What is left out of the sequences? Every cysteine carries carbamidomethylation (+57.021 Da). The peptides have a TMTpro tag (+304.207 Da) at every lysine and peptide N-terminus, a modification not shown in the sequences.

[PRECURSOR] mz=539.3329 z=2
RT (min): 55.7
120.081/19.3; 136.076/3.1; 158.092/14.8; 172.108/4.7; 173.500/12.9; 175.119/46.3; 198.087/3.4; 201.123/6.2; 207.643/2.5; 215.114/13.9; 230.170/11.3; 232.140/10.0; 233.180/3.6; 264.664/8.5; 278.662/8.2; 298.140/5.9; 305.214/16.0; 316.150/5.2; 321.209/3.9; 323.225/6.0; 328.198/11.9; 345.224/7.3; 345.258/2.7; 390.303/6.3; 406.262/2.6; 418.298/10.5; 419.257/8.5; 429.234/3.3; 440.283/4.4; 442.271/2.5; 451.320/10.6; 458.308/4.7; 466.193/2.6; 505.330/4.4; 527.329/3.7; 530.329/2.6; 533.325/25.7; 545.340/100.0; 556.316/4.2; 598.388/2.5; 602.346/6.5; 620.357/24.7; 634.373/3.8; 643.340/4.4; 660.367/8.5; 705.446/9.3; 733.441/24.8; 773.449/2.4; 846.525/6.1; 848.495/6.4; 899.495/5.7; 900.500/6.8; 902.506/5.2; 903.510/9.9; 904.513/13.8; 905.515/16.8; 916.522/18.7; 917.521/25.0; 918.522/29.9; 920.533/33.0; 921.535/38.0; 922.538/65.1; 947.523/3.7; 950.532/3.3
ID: LDSIIGR (weak); IDSILGR (weak); IDSLLGR (very weak)
Precursor neutral mass: 1076.651 Da
Assignments, assuming the first: {"y1-NH3": 158.092, "y1": 175.119, "int. SI": 201.123, "y2-NH3": 215.114, "y2": 232.140, "int. DSI-H2O": 298.140, "tag ion": 305.214, "int. DSI": 316.150, "y3-NH3": 328.198, "y3": 345.224, "a1": 390.303, "b1": 418.298, "int. DSII": 429.234, "y4": 458.308, "a2": 505.330, "y5-H2O": 527.329, "parent-H2O++": 530.329, "b2": 533.325, "y5": 545.340, "b3-H2O": 602.346, "b3": 620.357, "y6-NH3": 643.340, "y6": 660.367, "a4": 705.446, "b4": 733.441, "b5": 846.525}

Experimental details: Organism of origin: Rattus norvegicus. Recorded for this sample: material: whole brain. Digestion: trypsin. MS2 spectra: HCD, acquired on Orbitrap Fusion.